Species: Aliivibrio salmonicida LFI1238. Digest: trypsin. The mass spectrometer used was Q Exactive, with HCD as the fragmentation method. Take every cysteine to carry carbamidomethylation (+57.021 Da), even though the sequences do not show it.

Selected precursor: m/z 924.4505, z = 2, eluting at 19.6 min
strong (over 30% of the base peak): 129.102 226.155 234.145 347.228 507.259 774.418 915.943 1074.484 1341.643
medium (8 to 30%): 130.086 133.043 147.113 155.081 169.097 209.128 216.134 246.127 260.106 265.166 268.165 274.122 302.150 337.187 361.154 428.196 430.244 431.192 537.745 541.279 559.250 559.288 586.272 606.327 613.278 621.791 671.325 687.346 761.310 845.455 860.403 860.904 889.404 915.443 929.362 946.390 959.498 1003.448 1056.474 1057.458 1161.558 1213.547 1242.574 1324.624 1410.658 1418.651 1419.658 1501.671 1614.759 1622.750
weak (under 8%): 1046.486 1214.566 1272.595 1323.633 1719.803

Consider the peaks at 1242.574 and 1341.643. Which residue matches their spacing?
Gap 99.069: valine (V), residue mass 99.068.

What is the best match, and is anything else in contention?
KPGFEQSDNAPAVCISK (99%)

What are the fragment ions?
ion	m/z
y1-H2O	129.102
y1-NH3	130.086
C(cam) immonium	133.043
y1	147.113
internal PG	155.081
internal AP	169.097
b2-NH3	209.128
y2-H2O	216.134
b2	226.155
y2	234.145
internal CI-CO	246.127
internal VC	260.106
b3-H2O	265.166
internal PAV	268.165
internal CI	274.122
internal PGF	302.150
y3	347.228
internal CIS	361.154
internal PAVC	428.196
b4	430.244
internal PGFE	431.192
y4	507.259
b10++	537.745
b5-H2O	541.279
internal PGFEQ	559.250
b5	559.288
b11++	586.272
y5	606.327
b12-NH3++	613.278
b12++	621.791
b13++	671.325
b6	687.346
y7	774.418
y8	845.455
y16++	860.403
y16++ M+1	860.904
b8	889.404
precursor-H2O++	915.443
precursor-NH3++	915.943
y9	959.498
b9	1003.448
a10	1046.486
b10-H2O	1056.474
b10-NH3	1057.458
b10	1074.484
y11	1161.558
b12	1242.574
y12-NH3	1272.595
b13-H2O	1323.633
b13-NH3	1324.624
b13	1341.643
y13	1418.651
y13 M+1	1419.658
b14	1501.671
b15	1614.759
y15	1622.750
y16	1719.803

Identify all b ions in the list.
b2, b4, b5, b6, b8, b9, b10, b11, b12, b13, b14 and b15.